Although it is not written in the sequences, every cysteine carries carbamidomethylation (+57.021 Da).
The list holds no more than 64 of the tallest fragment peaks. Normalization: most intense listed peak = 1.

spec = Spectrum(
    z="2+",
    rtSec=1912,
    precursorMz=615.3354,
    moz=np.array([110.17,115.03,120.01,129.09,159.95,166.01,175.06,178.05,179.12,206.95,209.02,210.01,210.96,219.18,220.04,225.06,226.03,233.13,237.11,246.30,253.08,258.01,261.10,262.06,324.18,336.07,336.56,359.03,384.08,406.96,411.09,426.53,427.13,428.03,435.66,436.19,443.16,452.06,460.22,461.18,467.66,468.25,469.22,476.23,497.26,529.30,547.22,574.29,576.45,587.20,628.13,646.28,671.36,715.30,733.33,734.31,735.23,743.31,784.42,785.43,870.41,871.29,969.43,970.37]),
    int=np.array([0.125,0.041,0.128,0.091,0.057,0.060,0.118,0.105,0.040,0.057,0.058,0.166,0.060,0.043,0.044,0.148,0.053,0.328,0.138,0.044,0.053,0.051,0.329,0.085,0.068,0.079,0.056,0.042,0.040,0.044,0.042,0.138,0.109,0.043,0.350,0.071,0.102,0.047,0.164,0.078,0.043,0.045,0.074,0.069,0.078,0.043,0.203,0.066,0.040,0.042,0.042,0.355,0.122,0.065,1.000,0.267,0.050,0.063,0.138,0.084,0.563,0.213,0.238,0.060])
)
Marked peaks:
y7: 733.33
y8: 870.41
y6: 646.28
y8++: 435.66
b2: 261.10
a2: 233.13
y7 isotope: 734.31
y9: 969.43
y8 isotope: 871.29
y5: 547.22
y4: 460.22
immonium F: 120.01
immonium H: 110.17
y1: 175.06
y4-NH3: 443.16
b4: 497.26
a4: 469.22
y7-H2O: 715.30
y9 isotope: 970.37
y2-H2O: 258.01
y5-H2O: 529.30
Likeliest peptide: IFVHSVSPSTR, 0.99
Modified residues: none
Formula: C55H88N16O16
Calculated mass: 1228.6564 Da
Matched intensity: 62%
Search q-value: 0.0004
Observed mass: 1228.656 Da

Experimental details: Digestion was done with trypsin. Fragmented by HCD. Low-resolution MS/MS; allow 0.5 m/z on fragment masses.